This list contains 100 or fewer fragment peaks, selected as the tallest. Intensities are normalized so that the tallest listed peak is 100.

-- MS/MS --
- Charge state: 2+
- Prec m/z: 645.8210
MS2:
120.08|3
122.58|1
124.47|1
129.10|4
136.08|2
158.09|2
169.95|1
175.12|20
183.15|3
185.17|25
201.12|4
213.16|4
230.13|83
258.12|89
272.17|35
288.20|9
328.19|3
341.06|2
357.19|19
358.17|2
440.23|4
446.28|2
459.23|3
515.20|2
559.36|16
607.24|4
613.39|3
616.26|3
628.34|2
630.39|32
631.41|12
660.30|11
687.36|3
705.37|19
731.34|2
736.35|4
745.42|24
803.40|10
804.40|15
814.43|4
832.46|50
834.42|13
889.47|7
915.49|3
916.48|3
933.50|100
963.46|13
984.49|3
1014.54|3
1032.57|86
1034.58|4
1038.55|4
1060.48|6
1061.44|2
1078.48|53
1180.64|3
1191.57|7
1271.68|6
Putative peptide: VLDEEGW[+15.9949]ASLR
Confidence: moderate, 75%
Lower-ranked matches: something else, very low, 25%
What each peak is: 1078.48 -> y9; 185.17 -> a2; 175.12 -> y1; 705.37 -> y6; 834.42 -> y7; 963.46 -> y8; 288.20 -> y2; 1191.57 -> y10; 1060.48 -> y9-H2O; 213.16 -> b2; 687.36 -> y6-H2O; 328.19 -> b3; 1061.44 -> y9-NH3; 446.28 -> y4; 158.09 -> y1-NH3

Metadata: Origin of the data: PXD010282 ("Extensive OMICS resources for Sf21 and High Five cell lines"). Species in the dataset: Spodoptera frugiperda and Trichoplusia ni. Experimental condition: strain: High Five; material: cells; extract: tryptic peptides, high pH reversed-phase prefractionated; method: MaxQuant Andromeda peak list, HCD FTMS. Proteolytic enzyme: trypsin. Fragment peaks have been charge-reduced to 1+ wherever their charge could be determined.